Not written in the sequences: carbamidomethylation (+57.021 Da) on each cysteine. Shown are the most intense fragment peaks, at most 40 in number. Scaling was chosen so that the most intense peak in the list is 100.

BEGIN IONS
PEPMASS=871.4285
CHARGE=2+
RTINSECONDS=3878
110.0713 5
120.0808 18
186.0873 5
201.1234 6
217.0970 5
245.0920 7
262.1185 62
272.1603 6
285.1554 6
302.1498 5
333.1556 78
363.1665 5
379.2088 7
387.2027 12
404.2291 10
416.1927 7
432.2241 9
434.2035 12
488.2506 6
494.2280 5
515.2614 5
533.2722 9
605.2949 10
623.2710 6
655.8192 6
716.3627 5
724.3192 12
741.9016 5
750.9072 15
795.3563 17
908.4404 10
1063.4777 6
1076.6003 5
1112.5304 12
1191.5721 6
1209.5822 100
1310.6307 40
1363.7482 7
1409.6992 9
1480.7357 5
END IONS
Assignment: FNAVTPGFIATEMTDK, almost certain, 99%
PTMs: none; Molecular formula: C78H120N18O25S; Monoisotopic mass: 1740.8393 Da; Matched intensity: 81%; Cleavages seen: 10 of 15; Taxon: Sulfurospirillum multivorans; Stretches of unproven order: F1-N2, G7-F8, M13-K16
Labelled peaks:
* 494.2280 = y4
* 623.2710 = y5
* 724.3192 = y6
* 795.3563 = y7
* 908.4404 = y8
* 1112.5304 = y10
* 1209.5822 = y11
* 605.2949 = y11^2+
* 1310.6307 = y12
* 655.8192 = y12^2+
* 1409.6992 = y13
* 262.1185 = b2
* 333.1556 = b3
* 432.2241 = b4
* 533.2722 = b5
* 1191.5721 = y11-H2O
* 245.0920 = b2-NH3
* 515.2614 = b5-H2O
* 404.2291 = a4
* 186.0873 = internal-NA
* 201.1234 = internal-VT
* 272.1603 = internal-AVT
* 285.1554 = internal-NAV
* 302.1498 = internal-PGF
* 120.0808 = Imm-F

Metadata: Organisms in this study: Sulfurospirillum multivorans and Sulfurospirillum cavolei NBRC 109482. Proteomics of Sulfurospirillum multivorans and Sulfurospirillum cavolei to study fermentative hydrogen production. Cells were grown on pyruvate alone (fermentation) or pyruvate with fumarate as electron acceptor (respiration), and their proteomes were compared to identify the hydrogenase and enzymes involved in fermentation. Cells lysed by bead mill; crude extract run briefly into SDS gel, band excised, reduced, alkylated, trypsin digested, ZipTip desalted; nano-LC C18 90 min gradient, Orbitrap Fusion DDA with HCD. Sample conditions: material: cells; extract: crude extract, short SDS gel cleanup. Protein cleavage by trypsin. The peptide ions were fragmented by HCD; the mass spectrometer was Orbitrap Fusion.